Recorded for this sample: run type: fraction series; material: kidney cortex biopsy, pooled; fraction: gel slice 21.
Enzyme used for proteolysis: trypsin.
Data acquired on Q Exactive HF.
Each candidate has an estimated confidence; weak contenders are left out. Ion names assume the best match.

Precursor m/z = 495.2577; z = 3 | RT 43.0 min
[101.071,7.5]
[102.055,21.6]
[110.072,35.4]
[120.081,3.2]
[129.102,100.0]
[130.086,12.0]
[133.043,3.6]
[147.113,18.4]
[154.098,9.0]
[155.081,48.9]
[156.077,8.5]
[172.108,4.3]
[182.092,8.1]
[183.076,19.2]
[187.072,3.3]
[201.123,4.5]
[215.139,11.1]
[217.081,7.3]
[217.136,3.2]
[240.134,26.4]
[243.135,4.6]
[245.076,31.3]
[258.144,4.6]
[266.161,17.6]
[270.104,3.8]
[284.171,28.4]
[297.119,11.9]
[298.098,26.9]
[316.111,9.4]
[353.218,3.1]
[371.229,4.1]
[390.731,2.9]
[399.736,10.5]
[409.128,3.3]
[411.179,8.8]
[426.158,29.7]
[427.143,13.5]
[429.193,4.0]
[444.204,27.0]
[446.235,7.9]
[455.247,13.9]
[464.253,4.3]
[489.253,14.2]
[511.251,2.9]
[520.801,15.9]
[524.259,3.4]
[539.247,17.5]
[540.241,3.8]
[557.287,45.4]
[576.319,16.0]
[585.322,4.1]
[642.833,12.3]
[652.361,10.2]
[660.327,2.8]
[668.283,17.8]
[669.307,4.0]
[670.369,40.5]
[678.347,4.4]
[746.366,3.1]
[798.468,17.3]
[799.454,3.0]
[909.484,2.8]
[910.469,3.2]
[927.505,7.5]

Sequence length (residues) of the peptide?
12 residues.

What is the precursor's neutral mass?
1482.751 Da [(m/z − 1.00728) × 3].

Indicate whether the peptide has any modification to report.
Yes. On the peptide: carbamidomethylation on C10.

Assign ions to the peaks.
147.11 → y1
284.17 → y2
444.20 → y3
557.29 → y4
670.37 → y5
798.47 → y6
399.74 → y6++
927.51 → y7
464.25 → y7++
520.80 → y8++
585.32 → y9++
642.83 → y10++
678.35 → y11++
129.10 → y1-H2O
130.09 → y1-NH3
266.16 → y2-H2O
455.25 → y7-H2O++
576.32 → y9-H2O++
182.09 → b2-H2O
183.08 → b2-NH3
297.12 → b3-H2O
298.10 → b3-NH3
426.16 → b4-H2O
427.14 → b4-NH3
539.25 → b5-H2O
668.28 → b6-H2O
660.33 → b11-H2O++
101.07 → a1
172.11 → a2
489.25 → prec-H2O+++
187.07 → int. AD
215.14 → int. EI-CO
217.08 → int. DE-CO
240.13 → int. EK-H2O
243.14 → int. EI
245.08 → int. DE
258.14 → int. EK
316.11 → int. ADE
353.22 → int. IEK-H2O
371.23 → int. IEK
411.18 → int. LC[Carbamidomethyl]H
102.06 → imm E
110.07 → imm H
133.04 → imm C(cam)

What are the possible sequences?
QADEIEKILC[Carbamidomethyl]HK
ID confidence: very strong, 99%
Competing matches: none

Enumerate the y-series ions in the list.
y1, y2, y3, y4, y5, y6, y7, y8, y9, y10 and y11.